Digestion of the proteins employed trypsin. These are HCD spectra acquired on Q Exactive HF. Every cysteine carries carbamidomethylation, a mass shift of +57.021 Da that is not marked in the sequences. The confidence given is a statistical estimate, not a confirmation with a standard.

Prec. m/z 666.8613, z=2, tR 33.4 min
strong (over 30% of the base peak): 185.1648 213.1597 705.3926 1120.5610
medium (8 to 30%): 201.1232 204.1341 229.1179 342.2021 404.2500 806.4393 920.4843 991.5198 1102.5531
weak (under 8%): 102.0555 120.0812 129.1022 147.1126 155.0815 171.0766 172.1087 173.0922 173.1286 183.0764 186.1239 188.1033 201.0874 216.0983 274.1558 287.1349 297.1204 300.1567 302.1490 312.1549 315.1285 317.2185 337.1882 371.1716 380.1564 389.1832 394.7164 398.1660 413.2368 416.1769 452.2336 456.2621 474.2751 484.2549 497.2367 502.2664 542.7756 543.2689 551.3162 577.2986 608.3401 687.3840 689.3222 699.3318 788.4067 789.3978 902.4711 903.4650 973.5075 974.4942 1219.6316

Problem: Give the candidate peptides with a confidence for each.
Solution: IVEANTPGFSIGK (confidence 0.99)

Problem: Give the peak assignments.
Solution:
147.1126  y1
204.1341  y2
317.2185  y3
404.2500  y4
551.3162  y5
608.3401  y6
705.3926  y7
806.4393  y8
920.4843  y9
991.5198  y10
1120.5610  y11
1219.6316  y12
213.1597  b2
342.2021  b3
413.2368  b4
129.1022  y1-H2O
186.1239  y2-H2O
687.3840  y7-H2O
394.7164  y8-H2O^2+
902.4711  y9-H2O
903.4650  y9-NH3
452.2336  y9-NH3^2+
973.5075  y10-H2O
974.4942  y10-NH3
1102.5531  y11-H2O
185.1648  a2
155.0815  PG internal
173.0922  EA-CO internal
173.1286  SI-CO internal
183.0764  EA-H2O internal
188.1033  NT-CO internal
201.0874  EA internal
201.1232  SI internal
216.0983  NT internal
229.1179  VE internal
287.1349  ANT internal
297.1204  EAN-H2O internal
300.1567  VEA internal
302.1490  PGF internal
315.1285  EAN internal
389.1832  PGFS internal
416.1769  EANT internal
502.2664  PGFSI internal
102.0555  imm E
120.0812  imm F